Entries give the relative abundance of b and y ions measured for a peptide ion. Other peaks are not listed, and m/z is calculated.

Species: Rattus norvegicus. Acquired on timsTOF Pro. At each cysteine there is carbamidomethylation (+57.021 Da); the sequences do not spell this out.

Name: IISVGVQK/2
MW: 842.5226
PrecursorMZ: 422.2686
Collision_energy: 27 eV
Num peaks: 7
275.1714 71 y2
314.2074 27 b3
374.2398 28 y3
431.2613 34 y4
530.3297 36 y5
617.3617 88 y6
730.4457 100 y7

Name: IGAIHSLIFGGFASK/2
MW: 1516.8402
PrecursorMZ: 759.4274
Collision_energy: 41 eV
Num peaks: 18
242.1499 50 b3
305.1819 54 y3
452.2504 42 y4
492.2929 45 b5
509.2718 100 y5
566.2933 63 y6
579.3250 78 b6
692.4090 55 b7
713.3617 46 y7
805.4930 7 b8
826.4457 41 y8
939.5298 19 y9
952.5615 27 b9
1009.5829 49 b10
1026.5619 24 y10
1066.6044 36 b11
1163.6207 50 y11
1284.7100 38 b13

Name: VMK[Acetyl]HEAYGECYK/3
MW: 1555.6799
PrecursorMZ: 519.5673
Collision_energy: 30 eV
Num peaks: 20
310.1761 19 y2
369.6838 59 b6++
401.2217 38 b3
470.2068 22 y3
538.2806 13 b4
578.7401 40 y9++
599.2494 19 y4
656.2708 69 y5
663.7928 100 y10++
667.3232 24 b5
729.3130 85 y11++
738.3604 20 b6
819.3342 38 y6
890.3713 27 y7
901.4236 31 b7
958.4451 21 b8
1019.4139 25 y8
1087.4877 16 b9
1156.4728 23 y9
1326.5784 18 y10